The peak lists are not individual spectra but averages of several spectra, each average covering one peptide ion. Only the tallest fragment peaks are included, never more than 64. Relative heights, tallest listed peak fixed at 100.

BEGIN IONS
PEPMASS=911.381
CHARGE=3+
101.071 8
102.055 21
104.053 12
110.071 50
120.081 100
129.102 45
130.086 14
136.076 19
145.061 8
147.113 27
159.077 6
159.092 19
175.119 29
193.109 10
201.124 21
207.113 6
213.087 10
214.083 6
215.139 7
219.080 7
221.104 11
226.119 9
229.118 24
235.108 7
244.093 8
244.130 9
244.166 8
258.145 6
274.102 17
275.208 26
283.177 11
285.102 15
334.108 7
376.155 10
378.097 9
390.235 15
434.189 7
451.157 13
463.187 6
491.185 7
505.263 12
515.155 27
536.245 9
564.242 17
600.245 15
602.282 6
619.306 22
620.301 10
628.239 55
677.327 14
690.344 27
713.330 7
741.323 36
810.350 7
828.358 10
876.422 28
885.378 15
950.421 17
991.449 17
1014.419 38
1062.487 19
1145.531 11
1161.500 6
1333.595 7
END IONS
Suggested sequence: HM[Oxidation]DDIISGEFSSGM[Oxidation]MADWANDDKK (low, 50%); HM[Oxidation]DDIISGEFSSGMM[Oxidation]ADWANDDKK (low, 45%)
Protein: Ketol-acid reductoisomerase (NADP(+)) (ilvC, P05793)
Fragment matches (best match):
mz,ion
102.055,immonium E
104.053,immonium M
110.071,immonium H
120.081,immonium F
129.102,y1-H2O
130.086,y1-NH3
145.061,internal SG
147.113,y1
159.092,immonium W
201.124,internal IS
207.113,internal FS-CO
221.104,b2-CH4SO
229.118,internal DI
235.108,internal FS
244.130,y4-H2O++
258.145,internal ISG
274.102,internal SGE
275.208,y2
285.102,b2
378.097,internal M[Oxidation]DD
390.235,y3
434.189,b8-H2O++
451.157,b4-CH4SO
491.185,internal M[Oxidation]DDI
505.263,y4
515.155,b4
564.242,b5-CH4SO
600.245,a5
602.282,y5-NH3
619.306,y5
620.301,y5 iso1
628.239,b5
677.327,b6-CH4SO
690.344,y6
713.330,a6
741.323,b6
810.350,b7-H2O
828.358,b7
876.422,y7
885.378,b8
950.421,b9-CH4SO
991.449,y8
1014.419,b9
1062.487,y9
1161.500,b10
1333.595,y12-CH4SO

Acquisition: Sampled organism(s): Escherichia coli. Fragmentation mode: HCD.